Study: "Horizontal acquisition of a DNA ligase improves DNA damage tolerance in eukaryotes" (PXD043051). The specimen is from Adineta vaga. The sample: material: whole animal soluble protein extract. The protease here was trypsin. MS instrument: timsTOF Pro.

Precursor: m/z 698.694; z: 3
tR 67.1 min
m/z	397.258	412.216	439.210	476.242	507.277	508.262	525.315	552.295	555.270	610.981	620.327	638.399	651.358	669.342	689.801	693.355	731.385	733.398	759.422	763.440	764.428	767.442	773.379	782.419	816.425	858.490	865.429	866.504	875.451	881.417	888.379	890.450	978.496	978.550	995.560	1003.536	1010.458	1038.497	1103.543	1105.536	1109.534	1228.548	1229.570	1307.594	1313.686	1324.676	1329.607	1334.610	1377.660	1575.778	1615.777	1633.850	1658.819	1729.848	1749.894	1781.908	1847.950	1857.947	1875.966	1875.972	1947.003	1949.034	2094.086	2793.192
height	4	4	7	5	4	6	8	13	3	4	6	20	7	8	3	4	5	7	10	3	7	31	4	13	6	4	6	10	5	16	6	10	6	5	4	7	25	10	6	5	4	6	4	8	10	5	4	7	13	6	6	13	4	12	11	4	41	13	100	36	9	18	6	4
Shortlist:
- FAPFGHLVDDEVEIQHLK (99%)
PTMs: none
Chemical formula: C97H144N24O28
Bonds covered: 10 of 17
Neutral mass: 2093.060 Da
Order taken from the database: P3-F4, G5-L7, V8-D10, H16-K18
Interpreted peaks:
- y16, 1875.97
- y6, 767.44
- y5, 638.40
- internal PFGHL, 552.30
- y16-H2O, 1857.95
- y7, 866.50
- y17, 1947.00
- y4, 525.32
- internal PFGHLV, 651.36
- internal PFGH, 439.21
- y14++, 816.43
- y11, 1324.68
- y3, 397.26
- y8, 995.56